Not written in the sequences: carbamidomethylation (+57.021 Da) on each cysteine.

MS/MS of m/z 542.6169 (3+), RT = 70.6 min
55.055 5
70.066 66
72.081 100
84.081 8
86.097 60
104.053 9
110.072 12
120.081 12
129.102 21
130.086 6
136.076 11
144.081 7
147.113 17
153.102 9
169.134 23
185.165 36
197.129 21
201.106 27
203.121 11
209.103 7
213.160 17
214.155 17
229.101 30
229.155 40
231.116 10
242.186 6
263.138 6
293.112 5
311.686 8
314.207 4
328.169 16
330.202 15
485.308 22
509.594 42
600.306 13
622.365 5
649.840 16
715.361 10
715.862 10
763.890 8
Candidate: VPMVYEGLDHPQLK (confident)
Modifications: none | Calculated monoisotopic mass: 1624.8283 Da | Precursor error: +0.3 ppm | Share of listed intensity explained: 78% | Bond coverage: 7 of 13 | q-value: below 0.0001 | From protein: Taurine catabolism dioxygenase TauD (CNAG_01542, J9VTG4) | Species: Cryptococcus neoformans | Neutral mass: 1624.829 Da
Identified fragments: 70.07 imm. P, 72.08 imm. V, 84.08 imm. K-NH3, 86.10 imm. L/I, 104.05 imm. M, 110.07 imm. H, 129.10 y1-H2O, 130.09 y1-NH3, 136.08 imm. Y, 147.11 y1, 169.13 a2, 197.13 b2, 201.11 internal-PM-CO, 203.12 internal-MV-CO, 229.10 internal-PM, 231.12 internal-MV, 242.19 y2-H2O, 263.14 internal-VY, 293.11 internal-YE, 311.69 y5 2+, 328.17 b3, 485.31 y4, 509.59 y13 3+, 600.31 y10 2+, 622.37 y5, 649.84 y11 2+, 715.36 y12 2+, 715.86 y12 2+ 13C, 763.89 y13 2+

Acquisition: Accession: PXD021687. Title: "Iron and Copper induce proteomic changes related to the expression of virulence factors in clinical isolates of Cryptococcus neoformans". Source organism: Cryptococcus neoformans VNI. Conditions of this sample: strain: clinical isolate 2807 (VNI); material: cytoplasmic protein extract of yeast cells; medium: minimal medium. Proteolytic enzyme: trypsin. Instrument of acquisition: Q Exactive HF.